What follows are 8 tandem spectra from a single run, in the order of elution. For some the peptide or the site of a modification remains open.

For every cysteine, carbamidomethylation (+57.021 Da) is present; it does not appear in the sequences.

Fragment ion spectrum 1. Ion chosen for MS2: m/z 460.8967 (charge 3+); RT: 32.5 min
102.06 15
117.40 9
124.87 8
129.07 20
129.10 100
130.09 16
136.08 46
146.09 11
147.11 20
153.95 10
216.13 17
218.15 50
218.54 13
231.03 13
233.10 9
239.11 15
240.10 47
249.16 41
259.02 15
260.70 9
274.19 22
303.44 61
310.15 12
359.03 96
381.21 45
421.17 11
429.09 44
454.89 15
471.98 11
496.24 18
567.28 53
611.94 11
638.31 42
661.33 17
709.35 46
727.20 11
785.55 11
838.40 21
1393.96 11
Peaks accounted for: 102.06 -> imm. E, 129.10 -> y1-18, 130.09 -> y1-17, 136.08 -> imm. Y, 147.11 -> y1, 216.13 -> int SK, 218.15 -> y2, 239.11 -> b2-18, 240.10 -> b2-17, 310.15 -> b3-18, 381.21 -> y3, 421.17 -> int AADY, 454.89 -> precursor-18^3, 496.24 -> y4, 567.28 -> y5, 638.31 -> y6, 709.35 -> y7, 838.40 -> y8
Assignment: QQASKEAAADYAK
Certainty: 99%
Calculated mass: 1379.6681 Da
Cleavages seen: 8 of 12
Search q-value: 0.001

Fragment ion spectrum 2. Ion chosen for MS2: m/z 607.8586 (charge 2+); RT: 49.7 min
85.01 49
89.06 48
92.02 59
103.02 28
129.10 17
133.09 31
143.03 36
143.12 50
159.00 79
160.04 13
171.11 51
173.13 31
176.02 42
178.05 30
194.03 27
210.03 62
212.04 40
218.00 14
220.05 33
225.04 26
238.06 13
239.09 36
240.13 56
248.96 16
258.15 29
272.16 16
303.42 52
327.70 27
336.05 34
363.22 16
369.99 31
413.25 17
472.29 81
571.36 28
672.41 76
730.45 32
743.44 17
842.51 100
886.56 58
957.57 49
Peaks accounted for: 129.10 -> y1-18, 240.13 -> b3-18, 258.15 -> b3, 730.45 -> y6, 957.57 -> y9
Assignment: ASVAGVIEKVNK
Certainty: 60%

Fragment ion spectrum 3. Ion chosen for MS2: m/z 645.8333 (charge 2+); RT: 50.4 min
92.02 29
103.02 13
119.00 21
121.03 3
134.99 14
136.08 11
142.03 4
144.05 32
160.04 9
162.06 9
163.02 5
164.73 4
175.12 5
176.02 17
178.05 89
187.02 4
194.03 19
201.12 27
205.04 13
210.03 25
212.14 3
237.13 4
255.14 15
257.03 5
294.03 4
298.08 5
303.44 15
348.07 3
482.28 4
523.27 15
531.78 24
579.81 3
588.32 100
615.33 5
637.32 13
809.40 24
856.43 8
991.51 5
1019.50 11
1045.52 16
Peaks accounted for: 136.08 -> imm. Y, 175.12 -> y1, 201.12 -> a2, 255.14 -> y2-17, 482.28 -> b4, 523.27 -> y8-17^2, 531.78 -> y8^2, 579.81 -> y9-17^2, 588.32 -> y9^2, 637.32 -> precursor-17^2, 809.40 -> y6, 856.43 -> b7, 991.51 -> a8, 1019.50 -> b8, 1045.52 -> y8-17
Assignment: DIPRPNYYPR
Certainty: 99%
Calculated mass: 1289.6517 Da
Cleavages seen: 6 of 9
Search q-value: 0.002

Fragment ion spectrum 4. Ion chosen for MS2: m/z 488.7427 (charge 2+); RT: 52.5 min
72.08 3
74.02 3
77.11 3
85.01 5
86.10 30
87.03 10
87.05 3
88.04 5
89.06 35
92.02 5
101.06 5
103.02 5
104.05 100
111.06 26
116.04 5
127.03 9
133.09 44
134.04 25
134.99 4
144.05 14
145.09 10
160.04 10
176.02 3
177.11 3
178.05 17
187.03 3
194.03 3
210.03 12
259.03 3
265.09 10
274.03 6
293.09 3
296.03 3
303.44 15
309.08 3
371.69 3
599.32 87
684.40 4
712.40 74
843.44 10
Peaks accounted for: 72.08 -> imm. V, 86.10 -> imm. L/I, 88.04 -> imm. D, 104.05 -> imm. M, 116.04 -> y1-18, 134.04 -> y1, 265.09 -> y2, 599.32 -> b5, 684.40 -> a6, 712.40 -> b6, 843.44 -> b7
Assignment: LRDVDLMD
Certainty: 80%

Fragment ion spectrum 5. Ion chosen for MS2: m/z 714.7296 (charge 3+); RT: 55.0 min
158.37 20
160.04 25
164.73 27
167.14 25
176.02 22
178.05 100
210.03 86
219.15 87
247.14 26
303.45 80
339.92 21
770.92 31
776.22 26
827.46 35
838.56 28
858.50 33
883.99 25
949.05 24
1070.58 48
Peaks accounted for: 219.15 -> a2, 247.14 -> b2, 770.92 -> y14^2, 827.46 -> y15^2, 858.50 -> y8, 883.99 -> y16^2, 1070.58 -> y10
Assignment: VFEIILDKNPDMAAGRKPK
Certainty: 90%
Calculated mass: 2141.1667 Da
Cleavages seen: 6 of 18
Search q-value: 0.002

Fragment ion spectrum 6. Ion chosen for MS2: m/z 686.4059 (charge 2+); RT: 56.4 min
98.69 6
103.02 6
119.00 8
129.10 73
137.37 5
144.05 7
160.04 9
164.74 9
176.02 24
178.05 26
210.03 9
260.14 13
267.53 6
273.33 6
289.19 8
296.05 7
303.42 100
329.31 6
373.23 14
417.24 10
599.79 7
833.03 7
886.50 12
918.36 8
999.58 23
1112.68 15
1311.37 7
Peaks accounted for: 129.10 -> y1-18, 260.14 -> b2, 289.19 -> y3, 373.23 -> b3, 417.24 -> y4, 886.50 -> y8, 999.58 -> y9
Assignment: MKILEVQLQAAK
Certainty: 90%
Calculated mass: 1370.7956 Da
Cleavages seen: 5 of 11
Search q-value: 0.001

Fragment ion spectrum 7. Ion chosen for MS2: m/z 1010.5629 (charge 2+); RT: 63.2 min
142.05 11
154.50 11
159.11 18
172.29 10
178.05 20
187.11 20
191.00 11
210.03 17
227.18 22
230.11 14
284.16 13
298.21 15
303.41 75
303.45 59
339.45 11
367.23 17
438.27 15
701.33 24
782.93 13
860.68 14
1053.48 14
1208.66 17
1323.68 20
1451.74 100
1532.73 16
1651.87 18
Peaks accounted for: 227.18 -> b2, 230.11 -> int AAS, 298.21 -> b3, 438.27 -> b5-18, 782.93 -> y14^2, 1208.66 -> y10, 1323.68 -> y11, 1451.74 -> y13, 1651.87 -> y15
Assignment: LLAASIGADSTYAQLLERK
Certainty: 90%
Calculated mass: 2019.1001 Da
Cleavages seen: 7 of 18
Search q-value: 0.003

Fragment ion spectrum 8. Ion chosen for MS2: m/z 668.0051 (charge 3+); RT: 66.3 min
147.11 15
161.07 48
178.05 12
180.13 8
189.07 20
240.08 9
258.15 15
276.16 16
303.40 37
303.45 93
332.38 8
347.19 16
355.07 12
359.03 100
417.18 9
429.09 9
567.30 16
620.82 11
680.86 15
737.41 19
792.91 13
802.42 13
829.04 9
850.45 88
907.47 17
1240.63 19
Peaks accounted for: 147.11 -> y1, 161.07 -> a2, 189.07 -> b2, 258.15 -> y2-18, 276.16 -> y2, 347.19 -> y3, 567.30 -> y14^3, 680.86 -> y11^2, 737.41 -> y12^2, 792.91 -> y13-18^2, 850.45 -> y14^2, 907.47 -> y15^2
Assignment: GMNPELERLMELELAEK
Certainty: 90%
Calculated mass: 2000.9911 Da
Cleavages seen: 7 of 16
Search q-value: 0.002

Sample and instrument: The sample material stems from Drosophila virilis. The study asks how the dosage compensation complex selects X-chromosome binding sites in Drosophila virilis compared with D. melanogaster. FLAG-tagged virilis MSL2 was affinity-purified and its interacting proteins identified by label-free mass spectrometry against FLAG-only control pull-downs, with 4 biological replicates each. Enzymatic digestion was performed using trypsin. Measured on Q Exactive HF (HCD).